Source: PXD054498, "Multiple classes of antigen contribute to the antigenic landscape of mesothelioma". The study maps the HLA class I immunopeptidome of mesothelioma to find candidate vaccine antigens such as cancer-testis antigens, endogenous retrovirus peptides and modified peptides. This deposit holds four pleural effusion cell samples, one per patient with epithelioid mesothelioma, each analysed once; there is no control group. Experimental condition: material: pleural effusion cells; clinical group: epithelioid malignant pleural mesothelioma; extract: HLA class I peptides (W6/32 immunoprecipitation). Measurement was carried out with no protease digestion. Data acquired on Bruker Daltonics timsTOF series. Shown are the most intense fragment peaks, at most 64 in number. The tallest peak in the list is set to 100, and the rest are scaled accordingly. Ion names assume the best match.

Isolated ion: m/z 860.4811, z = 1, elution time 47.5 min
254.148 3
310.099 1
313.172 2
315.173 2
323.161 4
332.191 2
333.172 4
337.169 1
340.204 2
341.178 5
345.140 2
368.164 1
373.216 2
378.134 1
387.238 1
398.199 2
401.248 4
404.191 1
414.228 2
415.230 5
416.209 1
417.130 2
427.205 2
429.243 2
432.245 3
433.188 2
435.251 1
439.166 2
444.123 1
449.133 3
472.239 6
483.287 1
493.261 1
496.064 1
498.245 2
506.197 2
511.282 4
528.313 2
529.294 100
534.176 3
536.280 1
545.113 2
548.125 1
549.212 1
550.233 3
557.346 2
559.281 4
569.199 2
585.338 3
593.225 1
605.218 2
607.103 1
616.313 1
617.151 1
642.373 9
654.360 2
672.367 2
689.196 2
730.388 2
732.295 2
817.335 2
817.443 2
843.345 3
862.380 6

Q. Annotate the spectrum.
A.
y4 333.172
y5 432.245
y6 529.294
y7 642.373
b3 332.191
b4 429.243
b5 528.313
b6 585.338
b7 672.367
y4-H2O 315.173
y5-H2O 414.228
y6-H2O 511.282
b7-H2O 654.360
a4 401.248
a6 557.346
int. PVG 254.148
int. PVGS 341.178
int. PVGSG 398.199

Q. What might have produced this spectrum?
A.
1. FAIPVGSGL, 99%